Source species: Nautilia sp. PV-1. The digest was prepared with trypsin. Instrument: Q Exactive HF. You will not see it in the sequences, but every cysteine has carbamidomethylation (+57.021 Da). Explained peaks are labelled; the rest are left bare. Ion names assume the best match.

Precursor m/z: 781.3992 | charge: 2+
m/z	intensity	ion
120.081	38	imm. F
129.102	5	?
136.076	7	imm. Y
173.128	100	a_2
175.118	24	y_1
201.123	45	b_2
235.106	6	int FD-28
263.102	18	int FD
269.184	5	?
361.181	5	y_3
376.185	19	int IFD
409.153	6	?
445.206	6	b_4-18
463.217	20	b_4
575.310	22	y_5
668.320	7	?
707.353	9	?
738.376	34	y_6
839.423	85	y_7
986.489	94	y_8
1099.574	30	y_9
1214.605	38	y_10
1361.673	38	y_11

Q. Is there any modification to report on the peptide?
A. No, none to report.

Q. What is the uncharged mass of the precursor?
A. The m/z less the proton mass (1.00728), all multiplied by 2, is 1560.784 Da.

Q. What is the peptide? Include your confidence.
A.
#1 SIFDLFTYTLADR (99%)

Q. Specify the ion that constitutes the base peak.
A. m/z 173.128 is assigned as a_2, that is, the first 2 residues (SI), charge 1+, minus CO.